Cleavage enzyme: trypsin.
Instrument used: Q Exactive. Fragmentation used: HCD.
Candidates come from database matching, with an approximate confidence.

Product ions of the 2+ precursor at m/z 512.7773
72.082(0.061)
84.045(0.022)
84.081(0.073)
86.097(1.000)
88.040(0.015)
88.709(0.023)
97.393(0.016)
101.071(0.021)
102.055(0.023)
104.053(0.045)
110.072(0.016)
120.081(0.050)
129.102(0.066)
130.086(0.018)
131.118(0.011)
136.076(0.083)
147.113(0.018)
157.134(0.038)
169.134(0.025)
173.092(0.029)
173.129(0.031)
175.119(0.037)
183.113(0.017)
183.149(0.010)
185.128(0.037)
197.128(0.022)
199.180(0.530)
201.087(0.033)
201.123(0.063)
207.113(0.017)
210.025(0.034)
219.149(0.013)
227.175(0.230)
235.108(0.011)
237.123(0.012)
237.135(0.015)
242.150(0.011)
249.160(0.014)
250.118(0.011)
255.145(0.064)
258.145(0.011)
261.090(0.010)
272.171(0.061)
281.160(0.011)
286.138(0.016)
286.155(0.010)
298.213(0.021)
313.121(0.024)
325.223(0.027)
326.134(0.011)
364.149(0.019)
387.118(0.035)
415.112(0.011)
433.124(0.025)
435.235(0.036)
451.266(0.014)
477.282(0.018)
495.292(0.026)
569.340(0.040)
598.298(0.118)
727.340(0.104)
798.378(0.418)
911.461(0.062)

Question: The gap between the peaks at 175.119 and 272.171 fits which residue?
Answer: The step is 97.052; proline (P) has residue mass 97.053 and matches it.

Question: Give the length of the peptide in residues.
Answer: 8 residues.

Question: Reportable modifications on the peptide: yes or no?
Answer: No, there is none to report.

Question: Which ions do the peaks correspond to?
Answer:
ion	m/z
imm. L/I	86.097
a2	199.180
y6	798.378
b2	227.175
y4	598.298
y5	727.340
imm. Y	136.076
y2-NH3	255.145
y7	911.461
y2	272.171
int. LA-CO	157.134
y1	175.119
int. LA	185.128
y3	435.235
int. AE	201.087
int. AE-CO	173.092
imm. E	102.055
imm. E-H2O	84.045
b3	298.213
int. AEY	364.149

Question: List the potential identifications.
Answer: ILAEYYPR (0.99)

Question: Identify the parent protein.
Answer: Vacuolar proton pump subunit B (PLOB_00002957, A0ABN8N7R8), residues 482 to 489.

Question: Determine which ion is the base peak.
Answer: The annotation at m/z 86.097 is imm. L/I, which stands for the immonium ion of leucine or isoleucine.

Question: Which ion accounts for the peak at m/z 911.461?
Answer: What appears at m/z 911.461 is y7, namely the last 7 residues (LAEYYPR), charge 1+.

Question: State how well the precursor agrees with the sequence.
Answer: Calc. m/z 512.7767, error +1.1 ppm.